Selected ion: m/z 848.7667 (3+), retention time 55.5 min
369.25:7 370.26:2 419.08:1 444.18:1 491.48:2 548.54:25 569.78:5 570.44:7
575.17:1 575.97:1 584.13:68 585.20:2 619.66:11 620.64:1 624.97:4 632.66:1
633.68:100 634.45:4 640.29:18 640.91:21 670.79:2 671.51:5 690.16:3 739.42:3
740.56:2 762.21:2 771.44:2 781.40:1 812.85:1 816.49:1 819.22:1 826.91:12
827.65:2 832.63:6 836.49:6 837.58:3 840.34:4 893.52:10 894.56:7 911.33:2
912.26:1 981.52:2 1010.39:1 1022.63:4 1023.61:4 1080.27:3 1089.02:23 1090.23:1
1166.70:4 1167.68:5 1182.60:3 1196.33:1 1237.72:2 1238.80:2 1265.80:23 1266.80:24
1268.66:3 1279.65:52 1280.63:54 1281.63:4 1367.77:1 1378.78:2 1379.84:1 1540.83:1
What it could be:
* (+229.16)-RPGGSSPLNAVPC(+57.02)EGPPGSEPPR - very strong
PTMs: a TMT 6/10/11-plex tag on the N-terminus and carbamidomethylation on C13 | Mass error: +1.1 ppm | Explained intensity: 63% | Backbone bonds with an ion: 10 of 22 | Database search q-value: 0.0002 | Protein match: Protein PRRC2A (PRRC2A, P48634) | Order taken from the database: R1-L8, P17-E20, P21-R23
Peak identities:
369.25:7[y(3)] 370.26:2[y(3) isotope] 419.08:1[unknown] 444.18:1[unknown] 491.48:2[b(8)++] 548.54:25[b(9)++] 569.78:5[unknown] 570.44:7[unknown]
575.17:1[unknown] 575.97:1[unknown] 584.13:68[b(10)++] 585.20:2[unknown] 619.66:11[unknown] 620.64:1[unknown] 624.97:4[unknown] 632.66:1[unknown]
633.68:100[b(11)++] 634.45:4[unknown] 640.29:18[y(12)++] 640.91:21[unknown] 670.79:2[unknown] 671.51:5[unknown] 690.16:3[y(13)++] 739.42:3[y(7)]
740.56:2[unknown] 762.21:2[b(13)++] 771.44:2[unknown] 781.40:1[unknown] 812.85:1[unknown] 816.49:1[unknown] 819.22:1[unknown] 826.91:12[b(14)++]
827.65:2[unknown] 832.63:6[unknown] 836.49:6[y(8)] 837.58:3[y(8) isotope] 840.34:4[unknown] 893.52:10[y(9)] 894.56:7[unknown] 911.33:2[unknown]
912.26:1[unknown] 981.52:2[b(8)] 1010.39:1[unknown] 1022.63:4[unknown] 1023.61:4[unknown] 1080.27:3[unknown] 1089.02:23[b(20)++] 1090.23:1[unknown]
1166.70:4[b(10)] 1167.68:5[unknown] 1182.60:3[y(11)] 1196.33:1[unknown] 1237.72:2[unknown] 1238.80:2[unknown] 1265.80:23[b(11)] 1266.80:24[unknown]
1268.66:3[unknown] 1279.65:52[y(12)] 1280.63:54[unknown] 1281.63:4[unknown] 1367.77:1[unknown] 1378.78:2[unknown] 1379.84:1[unknown] 1540.83:1[unknown]

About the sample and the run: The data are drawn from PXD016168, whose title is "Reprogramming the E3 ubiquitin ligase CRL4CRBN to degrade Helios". The sample analysed here came from Homo sapiens. Protein cleavage by trypsin. Acquisition: CID on Orbitrap Fusion Lumos. Fragment m/z values are accurate only to about 0.5.